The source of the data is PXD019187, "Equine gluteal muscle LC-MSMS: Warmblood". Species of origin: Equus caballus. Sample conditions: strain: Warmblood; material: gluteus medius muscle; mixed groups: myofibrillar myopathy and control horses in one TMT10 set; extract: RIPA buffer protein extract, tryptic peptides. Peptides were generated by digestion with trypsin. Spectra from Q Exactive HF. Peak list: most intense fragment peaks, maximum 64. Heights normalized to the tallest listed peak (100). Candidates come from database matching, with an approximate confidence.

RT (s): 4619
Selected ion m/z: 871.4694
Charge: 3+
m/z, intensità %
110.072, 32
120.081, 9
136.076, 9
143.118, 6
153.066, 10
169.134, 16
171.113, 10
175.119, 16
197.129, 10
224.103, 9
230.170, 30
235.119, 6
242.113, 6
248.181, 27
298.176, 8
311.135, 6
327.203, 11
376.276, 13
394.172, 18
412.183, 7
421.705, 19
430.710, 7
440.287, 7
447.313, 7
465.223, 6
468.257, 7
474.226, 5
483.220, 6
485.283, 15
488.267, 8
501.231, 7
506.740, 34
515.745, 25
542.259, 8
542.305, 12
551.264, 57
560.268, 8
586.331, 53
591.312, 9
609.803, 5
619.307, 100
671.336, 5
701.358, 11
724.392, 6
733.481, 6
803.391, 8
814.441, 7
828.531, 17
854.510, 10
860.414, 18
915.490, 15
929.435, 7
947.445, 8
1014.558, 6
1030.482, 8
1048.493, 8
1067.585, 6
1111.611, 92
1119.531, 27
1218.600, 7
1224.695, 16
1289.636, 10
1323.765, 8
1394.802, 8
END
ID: (+229.16)-NSGMPSGSTAVAVLPVTLDTPVNR (confident)
Molecular formula: C109[13C]4H191N30[15N]O37S; Calculated monoisotopic mass: 2611.3842 Da; Share of listed intensity explained: 59%; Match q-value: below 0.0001; Protein match: Dihydropteridine reductase (QDPR, A0A9L0RIL5); Protein positions: 149-172; Taxon: Equus caballus; Precursor neutral mass: 2611.386 Da
Peak assignments:
* 175.12 = y1
* 485.28 = y4
* 586.33 = y5
* 701.36 = y6
* 814.44 = y7
* 915.49 = y8
* 1014.56 = y9
* 1111.61 = y10
* 1224.70 = y11
* 1323.77 = y12
* 1394.80 = y13
* 488.27 = b3
* 619.31 = b4
* 803.39 = b6
* 860.41 = b7
* 947.45 = b8
* 1048.49 = b9
* 1119.53 = b10
* 1218.60 = b11
* 1289.64 = b12
* 468.26 = y4-NH3
* 929.44 = b8-H2O
* 1030.48 = b9-H2O
* 591.31 = a4
* 143.12 = internal AV-CO
* 169.13 = internal PV-CO
* 171.11 = internal AV
* 197.13 = internal PV
* 224.10 = internal PSG-H2O
* 242.11 = internal PSG
* 298.18 = internal PVT
* 501.23 = internal PSGSTA
* 230.17 = tag ion